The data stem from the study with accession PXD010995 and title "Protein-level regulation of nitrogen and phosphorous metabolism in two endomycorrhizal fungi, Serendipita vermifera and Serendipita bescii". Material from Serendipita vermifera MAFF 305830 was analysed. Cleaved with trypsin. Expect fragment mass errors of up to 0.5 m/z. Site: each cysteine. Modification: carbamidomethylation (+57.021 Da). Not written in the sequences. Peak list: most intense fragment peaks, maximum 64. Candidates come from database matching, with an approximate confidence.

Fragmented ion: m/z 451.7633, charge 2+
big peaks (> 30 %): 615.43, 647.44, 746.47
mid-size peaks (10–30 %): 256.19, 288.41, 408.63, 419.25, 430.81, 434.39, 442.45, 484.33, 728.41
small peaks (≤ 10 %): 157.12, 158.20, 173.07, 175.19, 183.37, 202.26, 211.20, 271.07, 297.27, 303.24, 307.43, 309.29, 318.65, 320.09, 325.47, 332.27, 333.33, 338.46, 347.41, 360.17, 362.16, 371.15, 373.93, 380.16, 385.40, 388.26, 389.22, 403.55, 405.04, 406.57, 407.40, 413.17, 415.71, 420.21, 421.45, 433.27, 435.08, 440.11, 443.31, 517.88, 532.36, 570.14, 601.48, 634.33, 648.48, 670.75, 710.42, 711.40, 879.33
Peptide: GVVDLMLR
Assignment confidence: firm, 99%
Mods: none; Formula: C39H71N11O11S; Monoisotopic mass: 901.5055 Da; Precursor error: +7.2 ppm; Explained intensity: 65%; Backbone bonds with an ion: 6 of 7; Source protein: Prenylcysteine lyase domain-containing protein (M408DRAFT_198508, A0A0C3AN61); Protein's organism: Serendipita vermifera; Observed mass: 901.512 Da; Order taken from the database: G1-V2
Ion assignments:
y(1)+	175.19
b(3)+	256.19
y(2)+	288.41
b(4)+	371.15
y(6)++	373.93
y(3)+	419.25
y(3)+ 13C	420.21
b(5)+	484.33
y(4)+	532.36
b(6)+	615.43
y(5)+	647.44
y(5)+ 13C	648.48
b(7)-H2O+	710.42
b(7)+	728.41
y(6)+	746.47